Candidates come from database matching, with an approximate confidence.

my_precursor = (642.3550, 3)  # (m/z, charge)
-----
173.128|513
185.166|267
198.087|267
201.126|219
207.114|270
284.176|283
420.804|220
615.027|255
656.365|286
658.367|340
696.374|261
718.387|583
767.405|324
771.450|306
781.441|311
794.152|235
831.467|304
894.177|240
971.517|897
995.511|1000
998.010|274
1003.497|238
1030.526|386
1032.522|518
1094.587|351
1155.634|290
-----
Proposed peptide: ARPLEEALDVIVSTFHK (fairly confident)
Modifications: none
Bond coverage: 6 of 16
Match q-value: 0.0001
Source protein: Protein S100-A4 (S100a4, P07091)
Residues whose order the peaks leave open: A1-E6, L8-D9, V12-F15, H16-K17
Explained peaks: 284.176 y2; 696.374 b6; 718.387 y6; 767.405 b7; 831.467 y7; 995.511 b9; 1094.587 b10

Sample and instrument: The origin of the sample is Mus musculus. The proteins underwent trypsin digestion. Spectra were recorded on Orbitrap Exploris 480 using HCD fragmentation.